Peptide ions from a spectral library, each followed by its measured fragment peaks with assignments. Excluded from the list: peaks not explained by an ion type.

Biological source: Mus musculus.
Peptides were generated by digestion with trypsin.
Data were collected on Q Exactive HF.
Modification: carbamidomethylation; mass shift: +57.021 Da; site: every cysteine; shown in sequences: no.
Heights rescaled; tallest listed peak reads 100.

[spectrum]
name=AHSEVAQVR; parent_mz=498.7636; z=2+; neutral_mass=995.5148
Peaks
101.071 (2) <imm. Q>
102.055 (2) <imm. E>
110.072 (23) <imm. H>
158.092 (1) <y1-NH3>
175.119 (10) <y1>
181.108 (22) <a2>
209.103 (78) <b2>
225.098 (5) <internal-HS>
257.160 (2) <y2-NH3>
278.124 (6) <b3-H2O>
296.135 (7) <b3>
402.246 (2) <y3>
425.178 (2) <b4>
454.241 (14) <y8-H2O++>
463.246 (21) <y8++>
473.282 (8) <y4>
489.759 (14) <precursor-H2O++>
572.351 (12) <y5>
701.393 (22) <y6>
770.412 (8) <y7-H2O>
788.426 (100) <y7>
Estimated confidence: 99%